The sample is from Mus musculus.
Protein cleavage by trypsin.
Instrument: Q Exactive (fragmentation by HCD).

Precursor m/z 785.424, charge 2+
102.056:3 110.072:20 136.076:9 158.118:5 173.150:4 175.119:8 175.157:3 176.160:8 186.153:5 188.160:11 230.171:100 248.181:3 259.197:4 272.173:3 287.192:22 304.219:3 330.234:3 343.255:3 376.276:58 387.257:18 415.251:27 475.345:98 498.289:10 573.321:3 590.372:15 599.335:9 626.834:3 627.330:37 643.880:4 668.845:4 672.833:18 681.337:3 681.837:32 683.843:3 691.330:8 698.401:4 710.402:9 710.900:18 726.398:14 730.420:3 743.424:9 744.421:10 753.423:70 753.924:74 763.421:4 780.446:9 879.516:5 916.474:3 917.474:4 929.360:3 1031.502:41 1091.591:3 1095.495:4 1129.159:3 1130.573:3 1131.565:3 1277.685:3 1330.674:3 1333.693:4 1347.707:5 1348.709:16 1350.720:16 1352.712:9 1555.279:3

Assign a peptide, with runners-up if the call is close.
  (tmt)-GQM(ox)EVW(kyn)DVK(tmt) (prob. 90%)

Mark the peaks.
102.056: Imm-E; 230.171: tag ion; 259.197: a1; 287.192: b1; 376.276: y1; 387.257: a2; 415.251: b2; 475.345: y2; 498.289: b3-CH4SO; 590.372: y3; 627.330: b4-CH4SO; 691.330: b4; 726.398: b5-CH4SO; 753.423: prec-CH4SO^2; 753.924: prec-CH4SO^2 M+1; 763.421: y4-NH3; 780.446: y4; 879.516: y5; 916.474: b6-CH4SO; 1031.502: b7-CH4SO; 1091.591: y7-CH4SO; 1095.495: b7; 1130.573: b8-CH4SO

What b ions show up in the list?
b1, b2, b4 and b7.

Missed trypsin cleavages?
No missed cleavages.

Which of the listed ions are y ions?
y1, y2, y3, y4 and y5.